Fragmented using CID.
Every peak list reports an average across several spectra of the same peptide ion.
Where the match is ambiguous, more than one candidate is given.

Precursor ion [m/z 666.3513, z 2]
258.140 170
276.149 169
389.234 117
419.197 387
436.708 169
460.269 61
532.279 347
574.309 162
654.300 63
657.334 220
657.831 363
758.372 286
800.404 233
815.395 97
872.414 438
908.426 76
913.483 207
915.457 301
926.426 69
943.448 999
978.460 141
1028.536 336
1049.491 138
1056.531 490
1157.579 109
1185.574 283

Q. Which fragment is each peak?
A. y2 at 276.149; y3 at 389.234; y4 at 460.269; y6 at 574.309; y8 at 800.404; y9 at 913.483; b3 at 419.197; b4 at 532.279; b6 at 758.372; b7 at 815.395; b8 at 872.414; b8^2 at 436.708; b9 at 943.448; b10 at 1056.531; b11 at 1185.574; y2-H2O at 258.140; b9-NH3 at 926.426; a9 at 915.457; a10 at 1028.536; a11 at 1157.579; parent-H2O^2 at 657.334; parent-NH3^2 at 657.831

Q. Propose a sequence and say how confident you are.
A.
1) RFDLPEGGAIEK: very strong, 99%

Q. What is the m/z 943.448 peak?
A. That peak, m/z 943.448, is b9: the first 9 residues (RFDLPEGGA), charge 1+.

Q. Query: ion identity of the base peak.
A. The ion b9 gives the peak at m/z 943.448; it corresponds to the first 9 residues (RFDLPEGGA), charge 1+.

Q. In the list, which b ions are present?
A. b3, b4, b6, b7, b8, b9, b10 and b11.

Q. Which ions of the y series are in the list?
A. y2, y3, y4, y6, y8 and y9.